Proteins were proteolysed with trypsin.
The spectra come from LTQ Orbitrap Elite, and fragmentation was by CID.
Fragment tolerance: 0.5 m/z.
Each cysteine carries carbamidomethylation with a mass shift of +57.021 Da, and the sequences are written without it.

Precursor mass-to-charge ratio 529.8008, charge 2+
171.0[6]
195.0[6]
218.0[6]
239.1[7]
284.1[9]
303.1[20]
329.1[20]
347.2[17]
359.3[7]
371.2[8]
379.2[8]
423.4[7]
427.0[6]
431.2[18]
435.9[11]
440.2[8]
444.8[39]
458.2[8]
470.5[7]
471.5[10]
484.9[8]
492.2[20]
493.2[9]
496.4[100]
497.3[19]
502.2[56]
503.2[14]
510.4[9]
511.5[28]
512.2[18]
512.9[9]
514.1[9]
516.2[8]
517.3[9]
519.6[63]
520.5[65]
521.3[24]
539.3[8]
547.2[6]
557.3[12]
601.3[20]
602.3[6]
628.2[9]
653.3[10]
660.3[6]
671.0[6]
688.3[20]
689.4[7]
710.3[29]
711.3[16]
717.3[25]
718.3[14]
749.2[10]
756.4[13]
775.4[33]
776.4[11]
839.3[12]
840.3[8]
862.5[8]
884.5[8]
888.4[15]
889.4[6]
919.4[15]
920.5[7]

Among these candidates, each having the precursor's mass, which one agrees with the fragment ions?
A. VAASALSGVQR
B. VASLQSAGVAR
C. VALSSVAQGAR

C fits best. Looking at matched b and y ions, we get 8 for A, 6 for B and 16 for C.

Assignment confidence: very strong
Peak annotations: 171.0 b2, 284.1 b3, 303.1 y3, 371.2 b4, 431.2 y4, 440.2 b5-18, 444.8 y9^2+, 458.2 b5, 502.2 y5, 503.2 y5 isotope, 520.5 precursor-18^2+, 539.3 b6-18, 557.3 b6, 601.3 y6, 602.3 y6 isotope, 628.2 b7, 688.3 y7, 689.4 y7 isotope, 756.4 b8, 775.4 y8, 776.4 y8 isotope, 884.5 b10, 888.4 y9, 889.4 y9 isotope